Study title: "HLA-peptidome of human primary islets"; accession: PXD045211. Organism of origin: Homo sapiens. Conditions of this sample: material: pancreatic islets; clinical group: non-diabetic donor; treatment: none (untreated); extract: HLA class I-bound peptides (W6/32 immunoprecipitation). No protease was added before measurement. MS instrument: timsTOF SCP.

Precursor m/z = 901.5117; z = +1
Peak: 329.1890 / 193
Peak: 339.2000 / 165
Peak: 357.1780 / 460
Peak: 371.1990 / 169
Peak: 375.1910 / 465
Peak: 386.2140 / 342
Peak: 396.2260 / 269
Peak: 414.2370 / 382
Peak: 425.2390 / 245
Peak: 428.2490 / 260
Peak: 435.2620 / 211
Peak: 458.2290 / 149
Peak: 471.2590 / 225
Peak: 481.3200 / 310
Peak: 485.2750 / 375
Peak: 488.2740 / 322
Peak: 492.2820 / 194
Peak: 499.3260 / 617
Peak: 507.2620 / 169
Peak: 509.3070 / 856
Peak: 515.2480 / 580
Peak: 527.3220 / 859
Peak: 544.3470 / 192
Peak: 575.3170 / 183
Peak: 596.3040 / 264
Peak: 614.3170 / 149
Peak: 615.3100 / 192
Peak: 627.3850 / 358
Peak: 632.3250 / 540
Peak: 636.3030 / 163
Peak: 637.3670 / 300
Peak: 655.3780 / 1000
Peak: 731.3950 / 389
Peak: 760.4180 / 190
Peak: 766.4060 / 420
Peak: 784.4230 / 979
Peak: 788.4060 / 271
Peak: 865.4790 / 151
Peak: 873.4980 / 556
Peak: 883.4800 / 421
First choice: GLVGSLQEV
Confidence in the match: very high
Modifications: none | Chemical formula: C39H68N10O14 | Calculated mass: 900.4916 Da | Share of listed intensity explained: 67% | Bond coverage: 7 of 8 | Protein: Anaphase-promoting complex subunit 1 (ANAPC1, Q9H1A4) | Position in protein: 56-64
Annotation: 375.1910 [y(3)], 488.2740 [y(4)], 575.3170 [y(5)], 632.3250 [y(6)], 731.3950 [y(7)], 414.2370 [b(5)], 527.3220 [b(6)], 655.3780 [b(7)], 784.4230 [b(8)], 357.1780 [y(3)-H2O], 614.3170 [y(6)-H2O], 615.3100 [y(6)-NH3], 396.2260 [b(5)-H2O], 509.3070 [b(6)-H2O], 637.3670 [b(7)-H2O], 766.4060 [b(8)-H2O], 499.3260 [a(6)], 627.3850 [a(7)], 883.4800 [precursor-H2O], 329.1890 [internal SLQ], 371.1990 [internal LQE], 458.2290 [internal SLQE]